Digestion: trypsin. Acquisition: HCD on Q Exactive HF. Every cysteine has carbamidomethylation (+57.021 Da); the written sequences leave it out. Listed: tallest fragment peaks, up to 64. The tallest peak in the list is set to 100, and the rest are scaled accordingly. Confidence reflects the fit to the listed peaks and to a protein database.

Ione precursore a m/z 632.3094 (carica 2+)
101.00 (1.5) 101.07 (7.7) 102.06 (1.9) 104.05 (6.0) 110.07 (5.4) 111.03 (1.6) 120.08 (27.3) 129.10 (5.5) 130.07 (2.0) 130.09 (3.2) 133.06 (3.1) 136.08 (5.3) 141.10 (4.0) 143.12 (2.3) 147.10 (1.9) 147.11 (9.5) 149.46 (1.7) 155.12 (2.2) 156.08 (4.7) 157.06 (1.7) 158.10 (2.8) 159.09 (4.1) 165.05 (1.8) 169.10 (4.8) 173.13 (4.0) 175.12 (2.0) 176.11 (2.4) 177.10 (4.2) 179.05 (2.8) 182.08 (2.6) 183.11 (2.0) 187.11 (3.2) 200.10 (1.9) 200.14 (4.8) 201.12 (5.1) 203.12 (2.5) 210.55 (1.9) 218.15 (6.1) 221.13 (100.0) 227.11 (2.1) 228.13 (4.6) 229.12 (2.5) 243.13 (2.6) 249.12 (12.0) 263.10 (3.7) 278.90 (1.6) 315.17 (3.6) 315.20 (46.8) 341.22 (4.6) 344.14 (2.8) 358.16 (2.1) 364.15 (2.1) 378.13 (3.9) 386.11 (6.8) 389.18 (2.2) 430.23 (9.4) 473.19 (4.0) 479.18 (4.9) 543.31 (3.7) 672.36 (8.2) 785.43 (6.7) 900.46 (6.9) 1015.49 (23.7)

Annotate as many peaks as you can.
  147.11 y1
  218.15 y2
  315.20 y3
  430.23 y4
  543.31 y5
  672.36 y6
  785.43 y7
  900.46 y8
  1015.49 y9
  249.12 b2
  364.15 b3
  479.18 b4
  129.10 y1-H2O
  130.09 y1-NH3
  200.14 y2-H2O
  201.12 y2-NH3
  221.13 a2
  141.10 int. PA-CO
  169.10 int. PA
  229.12 int. DI
  243.13 int. IE
  263.10 int. FD
  344.14 int. DDI
  358.16 int. DIE
  378.13 int. FDD
  473.19 int. DDIE
  102.06 immonium E
  120.08 immonium F

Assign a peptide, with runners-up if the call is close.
{"TFDDIEIDPAK": "near certain"}

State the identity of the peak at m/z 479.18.
m/z 479.18, ion b4, the first 4 residues (TFDD), charge 1+.

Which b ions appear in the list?
b2, b3 and b4.

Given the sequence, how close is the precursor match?
We calculate m/z 632.3088, so the error is +0.9 ppm.

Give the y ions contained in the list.
y1, y2, y3, y4, y5, y6, y7, y8 and y9.